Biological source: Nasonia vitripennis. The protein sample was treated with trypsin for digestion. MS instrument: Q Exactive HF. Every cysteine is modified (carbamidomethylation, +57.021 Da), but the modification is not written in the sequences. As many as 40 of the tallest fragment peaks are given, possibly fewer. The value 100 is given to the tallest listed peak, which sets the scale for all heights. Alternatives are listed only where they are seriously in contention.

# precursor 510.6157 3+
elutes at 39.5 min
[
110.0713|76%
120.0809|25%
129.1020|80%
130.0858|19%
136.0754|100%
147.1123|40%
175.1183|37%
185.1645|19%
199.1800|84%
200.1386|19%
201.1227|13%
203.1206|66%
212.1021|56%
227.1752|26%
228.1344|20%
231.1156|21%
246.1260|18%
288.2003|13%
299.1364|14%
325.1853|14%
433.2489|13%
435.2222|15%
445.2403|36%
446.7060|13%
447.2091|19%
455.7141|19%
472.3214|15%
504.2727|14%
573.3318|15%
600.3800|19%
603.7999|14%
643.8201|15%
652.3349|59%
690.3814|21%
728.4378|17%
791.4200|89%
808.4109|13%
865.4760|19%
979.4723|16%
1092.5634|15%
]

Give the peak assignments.
mz,ion
136.0754,immonium Y
199.1800,a2
129.1020,y1-18
652.3349,y11^2
147.1123,y1
445.2403,y4
227.1752,b2
130.0858,y1-17
979.4723,y8
1092.5634,y9
573.3318,y5
643.8201,y11-17^2
435.2222,y11^3
325.1853,LPN internal
603.7999,y10^2
299.1364,PNS internal

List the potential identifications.
ILPNLNYEKPNSK, 99%